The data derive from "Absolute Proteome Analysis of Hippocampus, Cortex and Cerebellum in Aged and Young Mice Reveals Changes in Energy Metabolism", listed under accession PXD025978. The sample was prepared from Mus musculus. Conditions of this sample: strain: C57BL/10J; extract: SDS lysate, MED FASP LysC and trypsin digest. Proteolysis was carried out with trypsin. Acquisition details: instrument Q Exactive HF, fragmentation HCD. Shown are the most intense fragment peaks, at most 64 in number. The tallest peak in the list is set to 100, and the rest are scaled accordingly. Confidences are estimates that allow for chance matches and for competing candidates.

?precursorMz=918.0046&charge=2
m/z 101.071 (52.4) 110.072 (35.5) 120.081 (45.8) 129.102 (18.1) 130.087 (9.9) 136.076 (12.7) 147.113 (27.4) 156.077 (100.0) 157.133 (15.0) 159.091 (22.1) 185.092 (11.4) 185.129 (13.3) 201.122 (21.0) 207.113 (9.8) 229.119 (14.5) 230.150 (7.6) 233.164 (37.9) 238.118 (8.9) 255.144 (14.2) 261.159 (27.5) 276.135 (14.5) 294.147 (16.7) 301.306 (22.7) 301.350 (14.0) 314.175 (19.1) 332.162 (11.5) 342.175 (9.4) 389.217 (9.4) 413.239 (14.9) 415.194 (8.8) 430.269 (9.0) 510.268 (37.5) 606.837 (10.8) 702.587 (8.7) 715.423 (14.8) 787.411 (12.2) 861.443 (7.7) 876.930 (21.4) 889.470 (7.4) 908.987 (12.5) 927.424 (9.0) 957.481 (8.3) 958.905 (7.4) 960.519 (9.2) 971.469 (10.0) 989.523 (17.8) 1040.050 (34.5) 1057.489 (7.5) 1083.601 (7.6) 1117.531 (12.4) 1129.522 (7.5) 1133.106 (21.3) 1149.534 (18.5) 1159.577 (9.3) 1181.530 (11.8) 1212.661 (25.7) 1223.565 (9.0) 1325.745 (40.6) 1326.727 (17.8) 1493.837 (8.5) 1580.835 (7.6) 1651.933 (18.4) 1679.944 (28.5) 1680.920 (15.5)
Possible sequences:
1. VTSEVNRLLAELPASVH: 85%
2. something unlisted: 15%
Modified residues: none | Calculated monoisotopic mass: 1833.9949 Da | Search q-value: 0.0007 | Source protein: Flotillin-2 (Flot2, Q60634)
Fragment assignments: {"110.072": "immonium H", "156.077": "y1", "201.122": "b2", "255.144": "y2", "342.175": "y3", "510.268": "y5", "606.837": "b11(2+)", "908.987": "precursor-H2O(2+)", "1083.601": "b10", "1212.661": "b11", "1325.745": "b12", "1493.837": "b14", "1580.835": "b15", "1651.933": "a16", "1679.944": "b16"}